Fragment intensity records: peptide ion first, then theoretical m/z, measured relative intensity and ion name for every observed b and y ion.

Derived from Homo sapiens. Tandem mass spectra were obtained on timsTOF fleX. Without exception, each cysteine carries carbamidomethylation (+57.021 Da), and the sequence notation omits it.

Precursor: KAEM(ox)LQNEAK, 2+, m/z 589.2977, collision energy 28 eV
589.294  0.591 <y5>
589.301  0.939 <b5>
831.403  1.000 <b7>
960.445  0.470 <b8>
978.456  0.447 <y8>

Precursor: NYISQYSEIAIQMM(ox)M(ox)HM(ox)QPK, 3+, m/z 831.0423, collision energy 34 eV
278.114  0.629 <b2>
372.224  0.876 <y3>
391.198  0.227 <b3>
697.308  0.752 <y11(2+)>
769.352  0.474 <b6>
943.419  0.587 <y15(2+)>
1007.449  0.722 <y16(2+)>
1050.965  1.000 <y17(2+)>
1098.510  0.722 <b9>
1107.507  0.289 <y18(2+)>

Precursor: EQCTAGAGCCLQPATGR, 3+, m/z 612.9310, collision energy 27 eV
371.714  0.520 <y7(2+)>
404.225  0.387 <y4>
451.729  0.093 <y8(2+)>
501.278  1.000 <y5>
519.187  0.137 <b4>
531.745  0.118 <y9(2+)>
590.224  0.279 <b5>
624.285  0.304 <y12(2+)>
629.337  0.147 <y6>
647.245  0.309 <b6>
718.282  0.299 <b7>
742.421  0.373 <y7>
775.304  0.304 <b8>
902.451  0.260 <y8>
935.335  0.177 <b9>
1095.365  0.221 <b10>
1119.503  0.044 <y10>
1208.449  0.319 <b11>
1336.508  0.235 <b12>

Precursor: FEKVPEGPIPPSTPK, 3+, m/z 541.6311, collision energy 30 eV
313.679  0.204 <y6(2+)>
405.213  0.796 <b3>
442.729  0.806 <b8(2+)>
504.282  0.359 <b4>
529.298  0.806 <y5>
626.351  1.000 <y6>
739.435  0.175 <y7>
787.398  0.854 <b7>
893.509  0.223 <y9>
997.535  0.204 <b9>
1119.604  0.515 <y11>

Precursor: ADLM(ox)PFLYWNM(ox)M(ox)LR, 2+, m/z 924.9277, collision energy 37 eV
300.155  0.551 <b3>
435.238  0.315 <y3>
447.191  0.618 <b4>
582.274  0.674 <y4>
691.312  0.607 <b6>
696.317  0.506 <y5>
804.396  1.000 <b7>
882.396  0.865 <y6>
967.459  0.528 <b8>
1045.459  0.697 <y7>
1158.543  0.483 <y8>
1305.612  0.247 <y9>
1402.665  0.270 <y10>

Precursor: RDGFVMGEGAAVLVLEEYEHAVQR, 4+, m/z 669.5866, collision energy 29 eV
546.251  0.124 <b11(2+)>
575.294  0.486 <b5>
580.770  0.714 <y9(2+)>
637.312  0.609 <y10(2+)>
686.846  0.647 <y11(2+)>
706.334  0.962 <b6>
739.385  0.667 <y6>
743.388  1.000 <y12(2+)>
763.356  0.924 <b7>
792.923  0.533 <y13(2+)>
828.441  0.371 <y14(2+)>
892.398  0.390 <b8>
892.471  0.933 <y16(2+)>
902.448  0.200 <y7>
949.420  0.362 <b9>
956.992  0.571 <y17(2+)>
985.503  0.686 <y18(2+)>
1020.457  0.314 <b10>
1091.494  0.400 <b11>
1273.617  0.248 <y10>

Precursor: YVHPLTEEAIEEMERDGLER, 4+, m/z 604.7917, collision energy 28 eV
400.198  0.541 <b3>
485.237  1.000 <b8(2+)>
567.764  0.633 <y9(2+)>
632.285  0.653 <y10(2+)>
688.827  0.500 <y11(2+)>
706.341  0.428 <b12(2+)>
711.382  0.561 <b6>
724.346  0.633 <y12(2+)>
836.382  0.663 <b14(2+)>
840.425  0.377 <b7>
853.388  0.643 <y14(2+)>
903.912  0.653 <y15(2+)>
969.468  0.398 <b8>
1040.505  0.214 <b9>
1153.589  0.592 <b10>

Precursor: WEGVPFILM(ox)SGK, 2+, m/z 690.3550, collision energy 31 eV
373.151  0.639 <b3>
472.219  0.705 <b4>
551.286  0.820 <y5>
569.272  0.541 <b5>
908.491  1.000 <y8>
1007.559  0.508 <y9>
1064.581  0.148 <y10>

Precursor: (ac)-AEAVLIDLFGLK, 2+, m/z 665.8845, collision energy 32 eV
243.098  0.286 <b2>
314.135  0.496 <b3>
413.203  0.195 <b4>
464.287  0.248 <y4>
526.287  0.376 <b5>
577.371  0.436 <y5>
639.371  0.248 <b6>
692.398  0.293 <y6>
754.398  0.075 <b7>
805.482  1.000 <y7>
918.566  0.301 <y8>
1017.634  0.391 <y9>
1071.572  0.143 <b10>
1088.671  0.384 <y10>

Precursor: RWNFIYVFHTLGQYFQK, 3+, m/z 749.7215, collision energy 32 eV
422.240  0.584 <y3>
490.261  0.480 <b7(2+)>
492.761  0.296 <y8(2+)>
561.291  0.504 <y9(2+)>
585.303  0.488 <y4>
604.299  0.160 <b4>
632.325  0.528 <b9(2+)>
634.825  0.600 <y10(2+)>
682.849  1.000 <b10(2+)>
684.359  0.600 <y11(2+)>
717.383  0.360 <b5>
739.391  0.496 <b11(2+)>
765.891  0.448 <y12(2+)>
767.901  0.976 <b12(2+)>
770.383  0.376 <y6>
831.931  0.736 <b13(2+)>
880.446  0.624 <b6>
883.467  0.440 <y7>
913.462  0.600 <b14(2+)>
979.515  0.080 <b7>
984.515  0.464 <y8>
986.996  0.648 <b15(2+)>
1051.026  0.432 <b16(2+)>
1121.574  0.344 <y9>
1126.583  0.240 <b8>
1263.642  0.168 <b9>
1367.711  0.120 <y11>

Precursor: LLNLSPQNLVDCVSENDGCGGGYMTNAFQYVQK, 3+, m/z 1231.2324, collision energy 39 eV
454.302  0.322 <b4>
537.303  0.533 <y4>
541.334  0.511 <b5>
665.362  0.700 <y5>
766.446  0.567 <b7>
812.430  0.689 <y6>
862.382  0.511 <y15(2+)>
880.489  0.622 <b8>
993.573  0.656 <b9>
997.510  0.100 <y8>
1005.428  0.711 <y18(2+)>
1092.641  0.278 <b10>
1098.558  0.400 <y9>
1113.465  1.000 <y20(2+)>
1229.598  0.233 <y10>
1243.015  0.355 <y22(2+)>
1300.528  0.778 <y23(2+)>
1350.062  0.755 <y24(2+)>
1563.726  0.622 <y14>

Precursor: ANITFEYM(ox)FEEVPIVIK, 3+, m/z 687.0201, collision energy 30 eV
547.287  0.589 <b5>
569.402  1.000 <y5>
610.833  0.544 <y10(2+)>
668.471  0.527 <y6>
676.330  0.598 <b6>
756.886  0.357 <y12(2+)>
797.513  0.339 <y7>
830.421  0.438 <y13(2+)>
839.393  0.384 <b7>
880.944  0.562 <y14(2+)>
926.556  0.384 <y8>
937.486  0.447 <y15(2+)>
986.429  0.322 <b8>
1073.624  0.634 <y9>
1391.582  0.411 <b11>

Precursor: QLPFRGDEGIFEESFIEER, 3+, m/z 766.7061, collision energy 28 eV
242.150  0.550 <b2>
433.204  0.349 <y3>
519.741  0.661 <y8(2+)>
546.288  0.826 <y4>
557.288  1.000 <b10(2+)>
593.275  0.229 <y9(2+)>
630.822  0.807 <b11(2+)>
693.357  0.981 <y5>
695.344  0.550 <b12(2+)>
759.865  0.633 <b13(2+)>
780.389  0.449 <y6>
803.381  0.789 <b14(2+)>
876.915  0.422 <b15(2+)>
909.431  0.431 <y7>
933.457  0.550 <b16(2+)>
943.463  0.339 <b8>
980.458  0.376 <y16(2+)>
1000.485  0.257 <b9>
1028.984  0.899 <y17(2+)>
1038.474  0.083 <y8>
1062.500  0.550 <b18(2+)>
1185.542  0.330 <y9>
1260.637  0.275 <b11>

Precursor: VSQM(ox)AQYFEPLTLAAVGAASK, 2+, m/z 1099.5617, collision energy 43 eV
433.241  0.717 <y5>
462.202  1.000 <b4>
532.309  0.683 <y6>
533.239  0.850 <b5>
661.297  0.833 <b6>
674.383  0.400 <y8>
824.361  0.483 <b7>
971.429  0.483 <b8>
1098.652  0.733 <y12>
1100.472  0.817 <b9>
1227.694  0.383 <y13>